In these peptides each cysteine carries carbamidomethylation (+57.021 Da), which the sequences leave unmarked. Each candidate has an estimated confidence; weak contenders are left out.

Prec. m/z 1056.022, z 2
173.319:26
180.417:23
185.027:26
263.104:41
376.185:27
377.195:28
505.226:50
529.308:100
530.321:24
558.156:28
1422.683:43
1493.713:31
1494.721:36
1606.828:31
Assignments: 263.104 b2, 376.185 b3, 505.226 b4, 529.308 y4, 1422.683 y12, 1493.713 y13, 1494.721 y13 M+1, 1606.828 y14
Ranked matches:
1. DFIEIANAYETLSDPEKR (0.90)
Monoisotopic mass: 2110.0219 Da
Explained intensity: 70%
Cleavages seen: 6 of 17
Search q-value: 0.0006
Precursor neutral mass: 2110.029 Da

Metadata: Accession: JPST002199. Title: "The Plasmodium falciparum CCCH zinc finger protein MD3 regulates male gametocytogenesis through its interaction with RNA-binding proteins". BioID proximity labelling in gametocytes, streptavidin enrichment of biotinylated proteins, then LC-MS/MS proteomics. Sample conditions: organism: Plasmodium falciparum. Enzyme: trypsin. Fragmentation was done with HCD.